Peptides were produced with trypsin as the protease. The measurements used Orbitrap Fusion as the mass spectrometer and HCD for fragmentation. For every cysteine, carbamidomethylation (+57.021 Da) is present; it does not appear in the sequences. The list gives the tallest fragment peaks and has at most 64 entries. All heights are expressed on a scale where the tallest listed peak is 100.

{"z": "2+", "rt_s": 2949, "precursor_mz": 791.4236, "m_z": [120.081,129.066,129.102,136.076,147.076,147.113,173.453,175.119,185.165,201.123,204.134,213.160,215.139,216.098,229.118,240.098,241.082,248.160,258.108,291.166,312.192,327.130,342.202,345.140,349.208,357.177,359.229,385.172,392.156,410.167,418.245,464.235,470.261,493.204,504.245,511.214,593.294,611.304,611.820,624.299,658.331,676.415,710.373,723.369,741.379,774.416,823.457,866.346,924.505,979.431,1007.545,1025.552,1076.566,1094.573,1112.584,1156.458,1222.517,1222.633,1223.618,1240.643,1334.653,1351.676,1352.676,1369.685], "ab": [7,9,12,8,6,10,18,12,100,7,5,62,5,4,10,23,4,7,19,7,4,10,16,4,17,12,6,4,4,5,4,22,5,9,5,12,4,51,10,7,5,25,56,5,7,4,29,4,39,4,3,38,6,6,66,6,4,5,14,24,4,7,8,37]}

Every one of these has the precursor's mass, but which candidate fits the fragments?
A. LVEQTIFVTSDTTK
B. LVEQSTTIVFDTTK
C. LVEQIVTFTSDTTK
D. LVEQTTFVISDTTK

Answer B: LVEQSTTIVFDTTK.

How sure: 99%
Annotation:
120.081 → imm. F
129.102 → y(1)-H2O
147.113 → y(1)
185.165 → a(2)
201.123 → internal VE-CO
213.160 → b(2)
215.139 → internal TI
216.098 → internal QS
229.118 → internal VE
240.098 → internal EQ-H2O
248.160 → y(2)
258.108 → internal EQ
327.130 → internal EQS-H2O
342.202 → b(3)
345.140 → internal EQS
349.208 → y(3)
357.177 → internal VEQ
464.235 → y(4)
470.261 → b(4)
593.294 → y(5)-H2O
611.304 → y(5)
611.820 → y(11)-H2O^2
710.373 → y(6)
741.379 → b(7)-H2O
823.457 → y(7)
924.505 → y(8)
1007.545 → y(9)-H2O
1025.552 → y(9)
1094.573 → y(10)-H2O
1112.584 → y(10)
1222.633 → y(11)-H2O
1223.618 → y(11)-NH3
1240.643 → y(11)
1351.676 → y(12)-H2O
1352.676 → y(12)-H2O M+1
1369.685 → y(12)